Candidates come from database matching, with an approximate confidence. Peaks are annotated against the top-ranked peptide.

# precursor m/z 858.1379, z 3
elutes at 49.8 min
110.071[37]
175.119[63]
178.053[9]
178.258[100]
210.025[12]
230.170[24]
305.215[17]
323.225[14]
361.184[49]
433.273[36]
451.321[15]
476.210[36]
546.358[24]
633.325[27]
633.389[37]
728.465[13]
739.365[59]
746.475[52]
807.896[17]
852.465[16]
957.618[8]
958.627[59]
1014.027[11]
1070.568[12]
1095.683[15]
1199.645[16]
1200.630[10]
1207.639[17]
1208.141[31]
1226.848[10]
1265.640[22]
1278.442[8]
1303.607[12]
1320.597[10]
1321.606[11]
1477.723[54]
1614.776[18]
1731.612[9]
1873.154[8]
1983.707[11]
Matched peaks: 175.12 y1 +R | 361.18 y3 +AD | 476.21 y4 +D | 1265.64 y8 | 633.33 y8++ | 1477.72 y10 +PD | 739.37 y10++ | 1614.78 y11 +H | 807.90 y11++ | 1014.03 y15++ | 1070.57 y16++ +L | 433.27 b1 +(+304.21)-Q | 546.36 b2 +L | 633.39 b3 +S | 746.48 b4 +I | 958.63 b6 +LV | 1095.68 b7 +H | 1199.65 b16++ | 728.47 b4-H2O | 852.47 parent-NH3+++ | 110.07 immonium H | 305.22 tag ion
Top hit: (+304.21)-QLSILVHPDK(+304.21)NQDDADR [secure]
Modified residues: a TMTpro tag on the N-terminus and a TMTpro tag on K10
Precursor error: +0.6 ppm
Share of listed intensity explained: 68%
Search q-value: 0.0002
Organism: Mus musculus
Stretches of unproven order: L5-V6, P8-D9, K10-D13, A15-D16

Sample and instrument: The analysed material came from Mus musculus. Sample details: material: heart. Proteins were subjected to digestion with trypsin. Mass spectrometer: Orbitrap Fusion Lumos. Fragmentation method: HCD.